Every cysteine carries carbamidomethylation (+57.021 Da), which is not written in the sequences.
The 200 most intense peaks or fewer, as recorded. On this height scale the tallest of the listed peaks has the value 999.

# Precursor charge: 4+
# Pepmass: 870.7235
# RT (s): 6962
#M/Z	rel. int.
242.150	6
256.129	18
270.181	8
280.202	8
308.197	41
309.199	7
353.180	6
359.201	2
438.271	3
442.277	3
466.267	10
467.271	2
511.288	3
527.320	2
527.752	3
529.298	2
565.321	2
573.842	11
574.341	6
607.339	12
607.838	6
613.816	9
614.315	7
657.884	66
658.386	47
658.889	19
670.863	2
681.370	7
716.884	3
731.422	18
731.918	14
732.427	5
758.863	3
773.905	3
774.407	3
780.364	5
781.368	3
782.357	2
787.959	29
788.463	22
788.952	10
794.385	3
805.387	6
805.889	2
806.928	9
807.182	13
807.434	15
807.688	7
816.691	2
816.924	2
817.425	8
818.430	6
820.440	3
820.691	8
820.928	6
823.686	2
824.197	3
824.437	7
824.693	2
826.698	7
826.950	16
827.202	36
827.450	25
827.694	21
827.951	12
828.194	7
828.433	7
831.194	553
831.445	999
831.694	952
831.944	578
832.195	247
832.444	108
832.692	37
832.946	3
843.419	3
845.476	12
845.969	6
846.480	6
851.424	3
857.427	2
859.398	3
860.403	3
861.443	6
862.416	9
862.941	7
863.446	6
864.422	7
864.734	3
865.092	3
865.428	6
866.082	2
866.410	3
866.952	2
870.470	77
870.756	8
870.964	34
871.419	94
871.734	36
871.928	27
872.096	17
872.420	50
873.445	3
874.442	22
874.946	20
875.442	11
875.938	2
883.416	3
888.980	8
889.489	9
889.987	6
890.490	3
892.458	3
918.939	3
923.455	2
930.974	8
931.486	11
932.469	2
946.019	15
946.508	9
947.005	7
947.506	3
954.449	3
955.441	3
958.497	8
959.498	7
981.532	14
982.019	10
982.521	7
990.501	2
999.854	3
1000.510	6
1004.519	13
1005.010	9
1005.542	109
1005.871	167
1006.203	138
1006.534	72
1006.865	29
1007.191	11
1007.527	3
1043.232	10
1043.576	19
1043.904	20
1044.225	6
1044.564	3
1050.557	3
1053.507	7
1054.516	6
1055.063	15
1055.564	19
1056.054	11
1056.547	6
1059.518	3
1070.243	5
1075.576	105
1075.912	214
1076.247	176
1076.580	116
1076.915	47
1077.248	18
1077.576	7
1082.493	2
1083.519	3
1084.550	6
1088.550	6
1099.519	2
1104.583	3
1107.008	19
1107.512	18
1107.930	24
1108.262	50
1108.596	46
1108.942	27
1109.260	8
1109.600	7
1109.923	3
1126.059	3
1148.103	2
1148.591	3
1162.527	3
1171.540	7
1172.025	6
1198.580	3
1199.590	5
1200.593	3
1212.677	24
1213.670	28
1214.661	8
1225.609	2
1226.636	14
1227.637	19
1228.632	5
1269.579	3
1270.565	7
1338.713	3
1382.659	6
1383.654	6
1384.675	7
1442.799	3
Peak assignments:
ion	m/z
y(10) 2+	573.842
y(12) 2+ +PA	657.884
y(13) 2+ +F	731.422
y(14) 2+ +L	787.959
y(15) 2+ +D	845.476
y(16) 2+ +S	888.980
y(17) 2+ +N	946.019
y(18) 2+ +A	981.532
y(19) 2+ +F	1055.063
y(20) 2+ +V	1104.583
y(21) 2+ +S	1148.103
y(28) 3+	1005.542
y(29) 3+ +I	1043.232
y(30) 3+ +P	1075.576
y(31) 3+ +P	1107.930
b(3) +SAP	256.129
b(4) +P	353.180
b(5) +I	466.267
b(11) 2+	529.298
y(10)-NH3 2+	565.321
a(5)	438.271
b(5) isotope	467.271
y(10) 2+ isotope	574.341
y(12) 2+ isotope	658.386
y(12) 2+ 2nd isotope	658.889
y(13) 2+ isotope	731.918
y(14) 2+ isotope	788.463
y(16) 2+ isotope	889.489
y(16) 2+ 2nd isotope	889.987
y(16) 2+ 3rd isotope	890.490
y(28) 3+ isotope	1005.871
y(28) 3+ 2nd isotope	1006.203
y(28) 3+ 3rd isotope	1006.534
y(19) 2+ isotope	1055.564
y(30) 3+ isotope	1075.912
y(30) 3+ 2nd isotope	1076.247
y(30) 3+ 3rd isotope	1076.580
y(31) 3+ isotope	1108.262
y(31) 3+ 2nd isotope	1108.596
Possible identities:
#1 SAPPIPSRPGPQSVFANSDLFPAPPQIPSRPVR | very likely
Molecular formula: C158H247N45O44 | Precursor mass error: +5.0 ppm | Explained intensity: 25% | Measured neutral mass: 3478.865 Da

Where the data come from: This sample is of Homo sapiens origin. Sample details: material: glioblastoma cell line cells. Fragment ions were generated by HCD.